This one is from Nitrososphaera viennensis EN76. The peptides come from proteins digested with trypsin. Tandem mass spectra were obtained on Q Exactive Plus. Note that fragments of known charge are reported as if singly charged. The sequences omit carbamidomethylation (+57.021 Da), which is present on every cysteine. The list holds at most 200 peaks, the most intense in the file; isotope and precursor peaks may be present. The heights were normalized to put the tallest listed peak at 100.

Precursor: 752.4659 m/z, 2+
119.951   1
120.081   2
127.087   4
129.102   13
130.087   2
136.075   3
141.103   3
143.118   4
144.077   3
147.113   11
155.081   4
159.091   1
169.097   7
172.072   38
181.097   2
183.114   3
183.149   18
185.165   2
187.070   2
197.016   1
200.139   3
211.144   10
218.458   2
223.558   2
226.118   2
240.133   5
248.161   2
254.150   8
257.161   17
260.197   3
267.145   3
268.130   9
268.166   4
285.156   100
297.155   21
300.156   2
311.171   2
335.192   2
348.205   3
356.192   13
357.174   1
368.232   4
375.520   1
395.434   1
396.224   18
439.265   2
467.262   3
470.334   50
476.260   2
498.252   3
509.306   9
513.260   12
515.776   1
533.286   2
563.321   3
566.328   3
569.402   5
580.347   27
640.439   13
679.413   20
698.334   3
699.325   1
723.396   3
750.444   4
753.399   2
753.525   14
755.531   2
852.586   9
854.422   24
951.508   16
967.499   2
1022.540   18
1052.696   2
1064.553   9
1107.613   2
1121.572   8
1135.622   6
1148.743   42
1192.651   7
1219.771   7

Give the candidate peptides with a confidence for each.
NGLAPAQVIAVPLIK
Match confidence: almost certain

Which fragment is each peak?
b3 at 285.156; y4 at 470.334; y11 at 1148.743; b2 at 172.072; internal-PAQVIA at 580.347; internal-PAQ at 297.155; internal-PL-28 at 183.149; internal-PAQV at 396.224; a3 at 257.161; y6 at 640.439; b4 at 356.192; y1-18 at 129.102; y1 at 147.113; internal-PL at 211.144; b3-17 at 268.130; y8 at 852.586; internal-PAQVI at 509.306; internal-AP at 169.097; y12 at 1219.771; internal-APA at 240.133; y5 at 569.402; internal-AVP at 268.166; b3-18 at 267.145; internal-AP-28 at 141.103; y2 at 260.197; a2 at 144.077; y1-17 at 130.087

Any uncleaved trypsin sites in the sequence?
No missed sites.

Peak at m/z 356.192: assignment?
m/z 356.192 corresponds to b4, i.e. the first 4 residues (NGLA), charge 1+.

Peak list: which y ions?
y1, y2, y4, y5, y6, y8, y11 and y12.

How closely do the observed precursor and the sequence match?
Error -0.8 ppm vs. calculated m/z 752.4665.